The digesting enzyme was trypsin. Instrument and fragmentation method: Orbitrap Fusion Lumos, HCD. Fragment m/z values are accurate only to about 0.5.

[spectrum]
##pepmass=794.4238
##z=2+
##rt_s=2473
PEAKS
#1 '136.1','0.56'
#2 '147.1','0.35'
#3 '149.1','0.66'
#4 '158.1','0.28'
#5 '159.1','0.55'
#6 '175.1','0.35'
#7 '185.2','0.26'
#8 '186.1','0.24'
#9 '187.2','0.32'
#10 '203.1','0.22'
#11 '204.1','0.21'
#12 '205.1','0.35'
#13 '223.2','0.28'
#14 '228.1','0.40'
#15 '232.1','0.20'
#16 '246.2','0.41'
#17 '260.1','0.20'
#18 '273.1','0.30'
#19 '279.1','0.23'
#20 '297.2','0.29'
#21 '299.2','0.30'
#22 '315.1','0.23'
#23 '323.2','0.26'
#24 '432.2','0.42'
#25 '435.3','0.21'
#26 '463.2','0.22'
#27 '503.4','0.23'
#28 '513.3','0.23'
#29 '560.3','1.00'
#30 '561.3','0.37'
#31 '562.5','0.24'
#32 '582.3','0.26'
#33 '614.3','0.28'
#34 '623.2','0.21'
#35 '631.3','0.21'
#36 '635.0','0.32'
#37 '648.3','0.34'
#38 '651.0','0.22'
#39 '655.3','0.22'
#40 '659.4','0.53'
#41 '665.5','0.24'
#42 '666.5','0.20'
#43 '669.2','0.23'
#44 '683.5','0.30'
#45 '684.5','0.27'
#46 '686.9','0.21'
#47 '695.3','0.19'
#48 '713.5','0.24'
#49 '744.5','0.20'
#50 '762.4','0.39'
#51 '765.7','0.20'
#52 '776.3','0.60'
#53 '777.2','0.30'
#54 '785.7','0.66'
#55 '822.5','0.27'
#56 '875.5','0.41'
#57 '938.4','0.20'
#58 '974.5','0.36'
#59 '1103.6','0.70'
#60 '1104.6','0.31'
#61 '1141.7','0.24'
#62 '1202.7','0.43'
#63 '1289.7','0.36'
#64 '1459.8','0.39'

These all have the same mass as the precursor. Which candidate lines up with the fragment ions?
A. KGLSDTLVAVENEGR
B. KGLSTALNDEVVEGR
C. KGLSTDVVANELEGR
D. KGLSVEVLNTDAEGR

Chosen: D (KGLSVEVLNTDAEGR).

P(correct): 99%
Ion assignments: 158.1: a2 or y1-NH3, 175.1: y1, 186.1: b2, 232.1: y2, 299.2: b3, 432.2: y4, 614.3: b6 or b12++, 631.3: y6-NH3, 648.3: y6, 713.5: b7, 744.5: y7-H2O, 762.4: y7, 785.7: parent-H2O++, 875.5: y8, 974.5: y9, 1103.6: y10, 1104.6: y10 isotope, 1202.7: y11, 1289.7: y12, 1459.8: y14